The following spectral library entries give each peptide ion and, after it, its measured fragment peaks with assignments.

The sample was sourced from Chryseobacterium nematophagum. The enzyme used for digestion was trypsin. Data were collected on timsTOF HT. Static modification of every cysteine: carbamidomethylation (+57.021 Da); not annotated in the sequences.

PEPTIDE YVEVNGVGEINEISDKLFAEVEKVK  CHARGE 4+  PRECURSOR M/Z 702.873
286.135 5
328.185 5 int. VEV
357.176 5 int. EIN
382.173 7
392.183 15 b3
436.219 6
458.221 5
491.252 5 b4
503.314 6 y4
517.246 6
542.233 7
574.271 5
583.282 5
584.316 6
598.324 6
602.391 9 y5
605.296 5 b5
635.332 5
645.292 12 b6-NH3
653.378 6 y11++
662.309 18 b6
662.323 12
696.897 16 y12++
731.428 6 y6
731.442 7
753.436 16 y13++
753.948 8
761.385 8 b7
794.453 26
802.469 19 y7
818.398 13 b8
857.431 5
865.970 6 y15-H2O++
875.965 5
930.429 7 b9-NH3
931.508 10 y16++
941.522 5
947.446 17 b9
949.544 12 y8
951.501 5
1017.037 5
1025.568 8
1062.626 10 y9
1105.538 6
1159.645 5
1392.773 26 y12
1403.708 5
1488.815 6 y13-NH3
1505.851 29 y13
1634.906 34 y14
1731.915 5 y15-NH3
1748.948 68 y15
1760.923 13
1862.018 17
1862.032 19 y16
1973.063 10 y17-H2O
1991.062 9 y17
2030.084 14 y18-H2O
2048.091 100 y18
2147.162 17 y19
2204.186 28 y20
2318.235 14 y21
2402.236 6
2510.302 9
Confidence: 99%